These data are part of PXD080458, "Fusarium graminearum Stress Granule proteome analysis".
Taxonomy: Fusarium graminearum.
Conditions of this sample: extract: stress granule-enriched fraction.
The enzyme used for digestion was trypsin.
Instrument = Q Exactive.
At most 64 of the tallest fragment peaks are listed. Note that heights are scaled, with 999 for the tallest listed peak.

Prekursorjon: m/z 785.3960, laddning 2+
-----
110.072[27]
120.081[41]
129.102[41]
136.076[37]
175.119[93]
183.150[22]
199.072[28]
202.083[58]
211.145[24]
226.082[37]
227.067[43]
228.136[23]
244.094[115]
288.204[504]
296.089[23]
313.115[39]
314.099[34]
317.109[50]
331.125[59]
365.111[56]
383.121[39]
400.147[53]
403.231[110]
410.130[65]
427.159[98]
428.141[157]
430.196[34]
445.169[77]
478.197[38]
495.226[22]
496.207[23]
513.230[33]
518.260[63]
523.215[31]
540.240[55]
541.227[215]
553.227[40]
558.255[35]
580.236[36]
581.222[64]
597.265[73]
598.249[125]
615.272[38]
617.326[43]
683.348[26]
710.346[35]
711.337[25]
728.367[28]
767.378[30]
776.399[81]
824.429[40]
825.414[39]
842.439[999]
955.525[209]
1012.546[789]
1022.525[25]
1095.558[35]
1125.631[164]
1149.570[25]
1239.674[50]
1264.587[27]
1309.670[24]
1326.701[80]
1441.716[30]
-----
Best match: QDSNLGIGPAVDDIR (high)
Formula: C65H108N20O25
Bonds covered: 12 of 14
Stretches of unproven order: G8-A10
Peak labels:
842.439	y8
1012.546	y10
288.204	y2
541.227	b5-NH3
955.525	y9
1125.631	y11
428.141	b4-NH3
598.249	b6-NH3
244.094	b2
403.231	y3
427.159	b4-H2O
175.119	y1
776.399	prec-H2O^2+
1326.701	y13
445.169	b4
597.265	b6-H2O
518.260	y4
331.125	b3
202.083	internal SN
540.240	b5-H2O
317.109	internal DSN
1239.674	y12
617.326	y5
227.067	b2-NH3
824.429	y8-H2O
313.115	b3-H2O
825.414	y8-NH3
615.272	b6
226.082	b2-H2O
710.346	b7-H2O
558.255	b5
430.196	internal DSNL
314.099	b3-NH3
767.378	b8-H2O
1441.716	y14
728.367	b7
1264.587	b13-H2O
711.337	b7-NH3
1309.670	y13-NH3
228.136	internal NL